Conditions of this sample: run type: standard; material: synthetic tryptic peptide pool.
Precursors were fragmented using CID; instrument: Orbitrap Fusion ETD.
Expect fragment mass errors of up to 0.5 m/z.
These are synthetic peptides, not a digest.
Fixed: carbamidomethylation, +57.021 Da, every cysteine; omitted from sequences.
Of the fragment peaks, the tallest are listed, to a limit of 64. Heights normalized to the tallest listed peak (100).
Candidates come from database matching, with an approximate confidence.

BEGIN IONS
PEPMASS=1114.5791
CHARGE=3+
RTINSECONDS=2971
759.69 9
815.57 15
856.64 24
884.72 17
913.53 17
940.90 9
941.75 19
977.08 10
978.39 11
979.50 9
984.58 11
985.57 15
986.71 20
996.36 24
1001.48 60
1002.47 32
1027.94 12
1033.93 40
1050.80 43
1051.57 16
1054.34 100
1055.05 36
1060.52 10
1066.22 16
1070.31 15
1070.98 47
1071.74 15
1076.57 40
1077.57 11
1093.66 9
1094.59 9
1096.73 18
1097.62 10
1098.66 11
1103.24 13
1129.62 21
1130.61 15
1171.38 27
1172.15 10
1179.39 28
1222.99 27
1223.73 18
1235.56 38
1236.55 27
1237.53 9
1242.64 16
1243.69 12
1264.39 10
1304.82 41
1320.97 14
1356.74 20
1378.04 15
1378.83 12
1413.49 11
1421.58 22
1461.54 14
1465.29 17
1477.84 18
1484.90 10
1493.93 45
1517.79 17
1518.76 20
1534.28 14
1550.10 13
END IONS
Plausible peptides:
#1 DQLGSSFYSHLPELHIFQIKGEIANQLEK (prob. 99%)
Modified residues: none; Chemical formula: C152H233N39O46; Monoisotopic mass: 3340.7092 Da; Precursor error: +1.9 ppm; Matched intensity: 56%; Backbone bonds with an ion: 18 of 28; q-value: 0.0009; Neutral mass: 3340.715 Da; Order not shown by the fragments: L3-S5, F7-Y8, H10-L11, P12-E13, G21-E22, A24-N25, Q26-K29
Explained peaks:
1054.34: y18(2+)
1001.48: y9
1050.80: b18(2+)
1033.93: y27(3+)
1076.57: y28(3+)
1235.56: b11
1002.47: y9 13C
1179.39: y20(2+)
1236.55: b11 13C
1222.99: y21(2+)
1171.38: b20(2+)
856.64: b15(2+)
1421.58: y24(2+)
1129.62: y10
1518.76: y13 13C
986.71: b17(2+)
884.72: y15(2+)
1517.79: y13
1242.64: y11
1378.04: y23(2+)
1130.61: y10 13C
985.57: b9 or b26(3+)
815.57: y7 or y21(3+)
1461.54: b13
1320.97: b23(2+)
1550.10: y27(2+)
1243.69: y11 13C
1413.49: b25(2+)
1264.39: b22(2+)